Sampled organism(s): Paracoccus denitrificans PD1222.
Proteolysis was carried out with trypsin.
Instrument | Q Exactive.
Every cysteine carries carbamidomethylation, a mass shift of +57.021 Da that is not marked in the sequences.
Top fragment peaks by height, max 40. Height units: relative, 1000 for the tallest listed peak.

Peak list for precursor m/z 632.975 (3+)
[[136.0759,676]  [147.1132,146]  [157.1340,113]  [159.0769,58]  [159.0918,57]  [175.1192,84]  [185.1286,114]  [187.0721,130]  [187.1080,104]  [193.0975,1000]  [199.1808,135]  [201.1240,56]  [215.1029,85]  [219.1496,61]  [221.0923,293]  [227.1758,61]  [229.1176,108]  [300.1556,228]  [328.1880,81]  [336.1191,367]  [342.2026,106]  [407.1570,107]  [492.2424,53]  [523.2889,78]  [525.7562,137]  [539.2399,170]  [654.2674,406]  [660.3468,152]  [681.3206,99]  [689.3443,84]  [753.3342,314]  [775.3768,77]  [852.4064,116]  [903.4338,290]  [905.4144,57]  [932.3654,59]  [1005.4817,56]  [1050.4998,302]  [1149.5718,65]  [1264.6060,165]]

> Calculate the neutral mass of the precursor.
The expression (m/z − 1.00728) × 3 evaluates to 1895.903 Da.

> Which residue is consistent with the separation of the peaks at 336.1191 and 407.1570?
Peak-to-peak difference 71.0379; matches alanine (A), residue mass 71.0371.

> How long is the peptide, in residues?
It contains 18 residues.

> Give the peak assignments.
y1 +K at 147.1132, y5 at 523.2889, y6 +H at 660.3468, y7 +D at 775.3768, y9 +GA at 903.4338, y10 +F at 1050.4998, y10^2+ at 525.7562, y11 +V at 1149.5718, y12 +D at 1264.6060, y13^2+ +I at 689.3443, b2 +GY at 221.0923, b3 +D at 336.1191, b4 +A at 407.1570, a2 at 193.0975, AL-CO internal at 157.1340, DA-CO internal at 159.0769, AL internal at 185.1286, DA internal at 187.0721, DV-CO internal at 187.1080, LI-CO internal at 199.1808, ID-CO internal at 201.1240, DV internal at 215.1029, LI internal at 227.1758, ID internal at 229.1176, DAL internal at 300.1556, IDV internal at 328.1880, LID internal at 342.2026, Y immonium at 136.0759

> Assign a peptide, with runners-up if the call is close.
GYDALIDVFGADHGGYVK, confident, 99%

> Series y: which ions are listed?
y1, y5, y6, y7, y9, y10, y11, y12 and y13.

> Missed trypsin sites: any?
Missed cleavages: none.